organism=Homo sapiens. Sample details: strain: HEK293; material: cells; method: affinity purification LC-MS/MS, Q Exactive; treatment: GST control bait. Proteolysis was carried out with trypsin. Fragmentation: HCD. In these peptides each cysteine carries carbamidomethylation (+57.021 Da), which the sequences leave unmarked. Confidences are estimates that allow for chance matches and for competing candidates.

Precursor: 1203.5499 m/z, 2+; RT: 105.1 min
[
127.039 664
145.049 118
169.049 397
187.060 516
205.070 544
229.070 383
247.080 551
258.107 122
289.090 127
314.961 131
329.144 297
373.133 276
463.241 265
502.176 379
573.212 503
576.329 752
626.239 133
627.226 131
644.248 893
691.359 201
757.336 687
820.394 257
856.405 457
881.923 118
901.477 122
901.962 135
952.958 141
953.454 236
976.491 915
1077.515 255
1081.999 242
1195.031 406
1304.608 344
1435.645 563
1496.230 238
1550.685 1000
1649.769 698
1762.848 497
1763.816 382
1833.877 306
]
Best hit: DQQ[+0.9840]EAALVDMVNDGVEDLRCK (prob. 75%); or DQ[+0.9840]QEAALVDMVNDGVEDLRCK (prob. 20%)
From protein: Glutathione S-transferase P (GSTP1, P09211) | Location: 83-103 | Observed mass: 2405.085 Da
Peak assignments (first sequence):
- y13, 1550.685
- y8, 976.491
- b6, 644.248
- y4, 576.329
- y14, 1649.769
- b7, 757.336
- y12, 1435.645
- b5, 573.212
- y15, 1762.848
- b8, 856.405
- p-NH3++, 1195.031
- b4, 502.176
- y11, 1304.608
- y16, 1833.877
- int VND, 329.144
- b3, 373.133
- y3, 463.241
- y6, 820.394
- y19++, 1081.999
- y17++ M+1, 953.454
- y5, 691.359
- y17++, 952.958
- b6-H2O, 626.239
- b6-NH3, 627.226
- int QQ[+0.9840], 258.107
- y15++, 881.923